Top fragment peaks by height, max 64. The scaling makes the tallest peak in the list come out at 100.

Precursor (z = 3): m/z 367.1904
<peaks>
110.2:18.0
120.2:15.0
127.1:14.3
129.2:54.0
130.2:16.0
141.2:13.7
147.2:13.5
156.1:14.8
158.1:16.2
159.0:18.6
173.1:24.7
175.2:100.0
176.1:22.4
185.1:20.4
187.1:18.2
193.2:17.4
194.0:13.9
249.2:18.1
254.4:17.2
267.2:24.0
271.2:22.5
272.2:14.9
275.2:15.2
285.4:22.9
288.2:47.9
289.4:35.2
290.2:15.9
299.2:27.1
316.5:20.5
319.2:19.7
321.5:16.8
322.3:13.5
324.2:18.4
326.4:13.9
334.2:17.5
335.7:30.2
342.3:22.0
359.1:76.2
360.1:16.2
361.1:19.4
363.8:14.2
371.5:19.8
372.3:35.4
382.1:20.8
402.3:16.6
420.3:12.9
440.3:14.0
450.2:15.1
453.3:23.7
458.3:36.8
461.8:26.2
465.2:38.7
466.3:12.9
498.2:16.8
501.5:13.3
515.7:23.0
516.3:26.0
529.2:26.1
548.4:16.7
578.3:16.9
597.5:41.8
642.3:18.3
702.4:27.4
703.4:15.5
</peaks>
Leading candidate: LM(+15.99)HEDVAIR, 98%
Mods: oxidation on M2
Precursor error: +0.2 ppm
Cleavages seen: 6 of 8
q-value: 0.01
Protein's organism: Methylorubrum extorquens
Fragment ions: 175.2 y1; 288.2 y2; 359.1 y3; 458.3 y4; 702.4 y6; 420.3 y7++; 642.3 b5; 271.2 y2-NH3; 110.2 immonium H; 360.1 y3 M+1; 703.4 y6 M+1

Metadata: The sample was obtained from Methylorubrum extorquens PA1. Conditions of this sample: strain: PA1; material: bacterial cells. Digestion protease: trypsin. Note that the data were acquired on Orbitrap Fusion with HCD fragmentation. Expect fragment mass errors of up to 0.5 m/z.